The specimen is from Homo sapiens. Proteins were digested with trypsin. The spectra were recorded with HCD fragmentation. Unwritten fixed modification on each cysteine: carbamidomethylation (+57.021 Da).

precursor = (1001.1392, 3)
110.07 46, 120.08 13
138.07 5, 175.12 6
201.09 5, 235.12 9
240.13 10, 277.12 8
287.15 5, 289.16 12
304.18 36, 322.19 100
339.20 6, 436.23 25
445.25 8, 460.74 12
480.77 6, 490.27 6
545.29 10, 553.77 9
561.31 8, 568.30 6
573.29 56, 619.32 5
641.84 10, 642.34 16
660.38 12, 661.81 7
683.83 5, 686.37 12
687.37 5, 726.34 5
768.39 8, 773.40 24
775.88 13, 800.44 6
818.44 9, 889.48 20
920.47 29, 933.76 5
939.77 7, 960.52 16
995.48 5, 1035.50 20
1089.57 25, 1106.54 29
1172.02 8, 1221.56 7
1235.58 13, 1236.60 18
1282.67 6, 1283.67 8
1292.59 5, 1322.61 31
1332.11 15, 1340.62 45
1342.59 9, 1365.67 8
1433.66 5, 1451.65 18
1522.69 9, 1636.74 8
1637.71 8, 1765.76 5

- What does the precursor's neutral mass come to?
  3000.396 Da, which is the difference m/z − 1.00728 multiplied by 3.

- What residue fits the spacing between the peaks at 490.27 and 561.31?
  It works out to 71.04, which fits alanine (A) (residue mass 71.04).

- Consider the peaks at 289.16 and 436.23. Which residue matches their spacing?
  The two peaks differ by 147.07; this matches phenylalanine (F), residue mass 147.07.

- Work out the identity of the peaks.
  175.12 y1 +R, 289.16 y2 +N, 436.23 y3 +F, 573.29 y4 +H, 287.15 y4^2, 686.37 y5 +I, 773.40 y6 +S, 920.47 y7 +F, 460.74 y7^2, 1035.50 y8 +D, 1106.54 y9 +A, 553.77 y9^2, 1235.58 y10 +E, 1322.61 y11 +S, 661.81 y11^2, 1451.65 y12 +E, 726.34 y12^2, 1522.69 y13 +A, 1636.74 y14 +N, 1765.76 y15 +E, 1340.62 y25^2, 939.77 y26^3 +H, 322.19 b3 +ALH, 490.27 b5 +PA, 561.31 b6 +A, 660.38 b7 +V, 818.44 b9 +SA, 889.48 b10 +A, 445.25 b10^2, 960.52 b11 +A, 480.77 b11^2, 1089.57 b12 +E, 545.29 b12^2, 1365.67 b14 +FE, 775.88 b16^2 +NA, 1433.66 y12-H2O, 1332.11 y25-NH3^2, 304.18 b3-H2O, 800.44 b9-H2O, 201.09 int(AE), 235.12 int(HP), 240.13 int(PAA), 277.12 int(EF), 339.20 int(PAAV), 110.07 imm H, 120.08 imm F

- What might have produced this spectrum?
  ALHPAAVSAAAEFENAESEADFSIHFNR [near certain, 99%]